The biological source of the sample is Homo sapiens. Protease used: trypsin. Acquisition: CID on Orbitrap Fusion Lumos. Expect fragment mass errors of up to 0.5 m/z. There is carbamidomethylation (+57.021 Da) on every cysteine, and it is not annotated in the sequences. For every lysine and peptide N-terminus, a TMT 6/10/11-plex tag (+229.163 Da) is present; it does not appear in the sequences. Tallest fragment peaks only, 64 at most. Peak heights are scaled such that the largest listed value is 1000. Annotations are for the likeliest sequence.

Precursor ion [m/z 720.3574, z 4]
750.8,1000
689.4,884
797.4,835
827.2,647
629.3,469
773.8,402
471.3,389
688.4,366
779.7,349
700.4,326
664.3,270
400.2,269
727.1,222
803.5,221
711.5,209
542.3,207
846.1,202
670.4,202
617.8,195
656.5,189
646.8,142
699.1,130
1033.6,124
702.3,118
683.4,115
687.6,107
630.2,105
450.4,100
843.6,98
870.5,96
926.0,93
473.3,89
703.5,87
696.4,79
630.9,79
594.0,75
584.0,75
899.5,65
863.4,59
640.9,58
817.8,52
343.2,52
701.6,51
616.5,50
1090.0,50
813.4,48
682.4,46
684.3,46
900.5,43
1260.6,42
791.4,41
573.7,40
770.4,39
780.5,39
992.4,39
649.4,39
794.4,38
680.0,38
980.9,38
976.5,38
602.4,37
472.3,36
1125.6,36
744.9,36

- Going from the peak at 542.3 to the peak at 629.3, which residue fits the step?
  The spacing of 87.0 matches serine (S), whose residue mass is 87.0.

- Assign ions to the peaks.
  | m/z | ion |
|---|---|
| 343.2 | y3 +PAR |
| 400.2 | y4 +G |
| 471.3 | y5 +A |
| 542.3 | y6 +A |
| 629.3 | y7 +S |
| 700.4 | y8 +A |
| 813.4 | y9 +L |
| 870.5 | y10 +G |
| 863.4 | b6 |
| 976.5 | b7 +L |
| 926.0 | b15++ |
| 617.8 | b15+++ |
| 646.8 | b16+++ +S |
| 670.4 | b17+++ +A |
| 1033.6 | b18++ +G |
| 689.4 | b18+++ |
| 1090.0 | b19++ +L |
| 727.1 | b19+++ |
| 1125.6 | b20++ +A |
| 750.8 | b20+++ |
| 779.7 | b21+++ +S |
| 803.5 | b22+++ +A |
| 827.2 | b23+++ +A |
| 682.4 | y8-H2O |
| 683.4 | y8-NH3 |
| 846.1 | b13-H2O++ or b24+++ |
| 472.3 | y5 iso1 |
| 684.3 | y8-NH3 iso1 |
| 701.6 | y8 iso1 |

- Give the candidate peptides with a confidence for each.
  QSSDSELMAQQHHAASAGLASAAGPAR
How sure: 0.99